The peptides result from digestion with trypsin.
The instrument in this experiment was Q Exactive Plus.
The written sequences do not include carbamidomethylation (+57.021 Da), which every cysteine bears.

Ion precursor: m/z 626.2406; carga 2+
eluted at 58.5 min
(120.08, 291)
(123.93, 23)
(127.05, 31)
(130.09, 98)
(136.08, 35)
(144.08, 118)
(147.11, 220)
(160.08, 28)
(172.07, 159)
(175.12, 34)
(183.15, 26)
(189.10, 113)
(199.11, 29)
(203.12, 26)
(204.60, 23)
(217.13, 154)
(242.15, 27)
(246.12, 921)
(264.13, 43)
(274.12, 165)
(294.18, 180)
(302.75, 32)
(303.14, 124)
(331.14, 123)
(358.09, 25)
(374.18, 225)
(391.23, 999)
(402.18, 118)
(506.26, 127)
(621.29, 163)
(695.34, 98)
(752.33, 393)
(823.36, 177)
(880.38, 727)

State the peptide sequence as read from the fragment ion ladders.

The precursor's neutral mass is 1250.467 Da, given m/z 626.2406 and charge 2+.

y ladder, starting at 19.018 for water plus a proton, read from the C-terminus:
y1 147.11: +128.09 = K
y2 294.18: +147.07 = F
y3 391.23: +97.05 = P
y4 506.26: +115.03 = D
y5 621.29: +115.03 = D
y6 752.33: +131.04 = M
y7 823.36: +71.03 = A
y8 880.38: +57.02 = G
MH+ minus the last y ion: 371.09 = a gap that this step does not resolve

These singly charged ions give only part of the sequence: {371.09}GAMDDPFK.

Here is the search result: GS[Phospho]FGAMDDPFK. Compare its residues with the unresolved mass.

Gap 371.09 -> GS[Phospho]F (371.088)
Whole peptide: calculated 1250.468 Da, measured 1250.467.

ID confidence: firm
Marked peaks: y1 at 147.11 | y2 at 294.18 | y3 at 391.23 | y4 at 506.26 | y5 at 621.29 | y6 at 752.33 | y7 at 823.36 | y8 at 880.38 | y1-17 at 130.09 | b2-98 at 127.05 | b3-98 at 274.12 | b4-98 at 331.14 | b5-98 at 402.18 | imm. F at 120.08